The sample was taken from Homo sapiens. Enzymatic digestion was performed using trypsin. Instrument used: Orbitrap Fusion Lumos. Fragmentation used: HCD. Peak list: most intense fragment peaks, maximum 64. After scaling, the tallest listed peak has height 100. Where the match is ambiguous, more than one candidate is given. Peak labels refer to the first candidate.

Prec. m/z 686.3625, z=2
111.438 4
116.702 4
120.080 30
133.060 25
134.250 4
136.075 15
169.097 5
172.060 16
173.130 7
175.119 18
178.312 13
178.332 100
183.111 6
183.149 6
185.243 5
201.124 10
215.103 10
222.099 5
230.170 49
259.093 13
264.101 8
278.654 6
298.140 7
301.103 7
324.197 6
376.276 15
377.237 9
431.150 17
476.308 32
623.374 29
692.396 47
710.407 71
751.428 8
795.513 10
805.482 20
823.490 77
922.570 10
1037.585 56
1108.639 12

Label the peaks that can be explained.
120.080 = imm(F) | 133.060 = y1+ | 173.130 = internal-SL-CO | 183.111 = internal-SL-H2O | 201.124 = internal-SL | 215.103 = internal-VD | 230.170 = intact tag | 264.101 = y2+ | 377.237 = b1+ | 476.308 = b2+ | 623.374 = b3+ | 692.396 = b4-H2O+ | 710.407 = b4+ | 805.482 = b5-H2O+ | 823.490 = b5+ | 922.570 = b6+ | 1037.585 = b7+

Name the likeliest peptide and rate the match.
[TMT6plex]-FVFSLVDAMN
Assignment confidence: 0.99

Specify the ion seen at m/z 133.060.
Ion: y1+. m/z: 133.060. Corresponds to the last residue (N), charge 1+.

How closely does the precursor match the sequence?
Using the theoretical m/z of 686.3626, one obtains an error of -0.2 ppm.

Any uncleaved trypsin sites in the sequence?
None were missed.